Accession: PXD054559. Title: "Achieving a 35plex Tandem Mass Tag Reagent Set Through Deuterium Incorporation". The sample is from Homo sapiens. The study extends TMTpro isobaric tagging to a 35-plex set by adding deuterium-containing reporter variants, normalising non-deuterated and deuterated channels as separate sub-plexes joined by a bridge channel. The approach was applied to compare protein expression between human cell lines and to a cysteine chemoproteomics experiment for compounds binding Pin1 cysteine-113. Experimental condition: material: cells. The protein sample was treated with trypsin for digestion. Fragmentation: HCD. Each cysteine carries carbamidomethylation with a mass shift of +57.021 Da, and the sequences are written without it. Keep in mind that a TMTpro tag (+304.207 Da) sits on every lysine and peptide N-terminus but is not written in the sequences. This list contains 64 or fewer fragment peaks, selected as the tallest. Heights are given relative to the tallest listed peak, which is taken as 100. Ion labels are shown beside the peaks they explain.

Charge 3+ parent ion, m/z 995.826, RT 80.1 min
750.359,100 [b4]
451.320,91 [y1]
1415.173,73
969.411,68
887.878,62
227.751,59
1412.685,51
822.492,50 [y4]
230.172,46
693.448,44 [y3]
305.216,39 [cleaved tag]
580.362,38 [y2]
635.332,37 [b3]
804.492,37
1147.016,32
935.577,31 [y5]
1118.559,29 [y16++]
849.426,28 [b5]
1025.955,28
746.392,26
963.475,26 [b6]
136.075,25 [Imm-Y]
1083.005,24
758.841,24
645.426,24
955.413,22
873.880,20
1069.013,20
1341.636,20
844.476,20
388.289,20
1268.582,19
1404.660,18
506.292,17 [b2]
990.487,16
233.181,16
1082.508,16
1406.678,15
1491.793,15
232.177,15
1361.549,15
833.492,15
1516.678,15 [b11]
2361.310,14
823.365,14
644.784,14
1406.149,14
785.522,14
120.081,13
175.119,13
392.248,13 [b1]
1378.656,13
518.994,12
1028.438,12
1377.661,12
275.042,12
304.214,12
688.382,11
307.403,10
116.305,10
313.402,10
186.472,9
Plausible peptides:
1. SNEDVNSSELDEEYLIELEK + a sodium ion in place of a proton (+21.982 Da) (site open) - high, 90%
Species: Homo sapiens | Observed mass: 2984.456 Da